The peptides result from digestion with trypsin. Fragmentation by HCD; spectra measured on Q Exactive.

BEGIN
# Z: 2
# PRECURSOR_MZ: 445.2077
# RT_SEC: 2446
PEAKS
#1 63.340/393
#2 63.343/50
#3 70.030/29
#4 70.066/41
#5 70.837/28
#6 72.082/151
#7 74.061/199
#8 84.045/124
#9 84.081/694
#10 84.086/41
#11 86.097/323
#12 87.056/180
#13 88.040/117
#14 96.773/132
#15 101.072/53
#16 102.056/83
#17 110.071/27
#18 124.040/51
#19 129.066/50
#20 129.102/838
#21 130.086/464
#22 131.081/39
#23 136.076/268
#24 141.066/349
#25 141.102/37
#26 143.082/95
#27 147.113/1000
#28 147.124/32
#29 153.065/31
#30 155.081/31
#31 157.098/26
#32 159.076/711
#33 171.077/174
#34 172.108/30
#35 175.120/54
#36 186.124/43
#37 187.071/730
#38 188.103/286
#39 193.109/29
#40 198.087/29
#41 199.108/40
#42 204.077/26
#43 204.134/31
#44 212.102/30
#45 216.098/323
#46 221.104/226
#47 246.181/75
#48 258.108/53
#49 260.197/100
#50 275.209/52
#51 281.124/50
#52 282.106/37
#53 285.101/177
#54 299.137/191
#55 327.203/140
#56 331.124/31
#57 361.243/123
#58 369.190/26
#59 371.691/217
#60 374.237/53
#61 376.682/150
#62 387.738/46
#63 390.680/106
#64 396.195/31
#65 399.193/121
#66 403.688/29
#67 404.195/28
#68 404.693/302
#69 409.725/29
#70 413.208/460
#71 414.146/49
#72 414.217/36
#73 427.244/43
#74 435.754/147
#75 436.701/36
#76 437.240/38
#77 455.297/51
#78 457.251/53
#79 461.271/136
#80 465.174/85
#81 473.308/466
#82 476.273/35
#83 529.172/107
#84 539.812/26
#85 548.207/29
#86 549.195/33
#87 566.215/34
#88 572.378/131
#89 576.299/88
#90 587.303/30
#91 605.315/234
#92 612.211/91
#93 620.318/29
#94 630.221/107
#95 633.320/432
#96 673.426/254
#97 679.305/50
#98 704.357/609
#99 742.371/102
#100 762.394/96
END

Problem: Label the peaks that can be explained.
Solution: 74.061 immonium T | 84.045 immonium E-H2O | 84.081 immonium K-NH3 | 86.097 immonium L/I | 88.040 immonium D | 102.056 immonium E | 110.071 immonium H | 129.102 y(1)-H2O | 130.086 y(1)-NH3 | 147.113 y(1) | 221.104 b(2)-CH4SO | 260.197 y(2) | 285.101 b(2) | 361.243 y(3) | 371.691 y(6)++ | 413.208 prec-CH4SO++ | 414.146 b(3) | 436.701 prec-NH3++ | 465.174 b(4)-CH4SO | 476.273 y(4) | 529.172 b(4) | 587.303 y(5)-H2O | 605.315 y(5) | 612.211 b(5)-H2O | 630.221 b(5) | 679.305 b(6)-CH4SO | 742.371 y(6)

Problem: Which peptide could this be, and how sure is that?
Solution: M[Oxidation]HEDTLK
Confidence: almost certain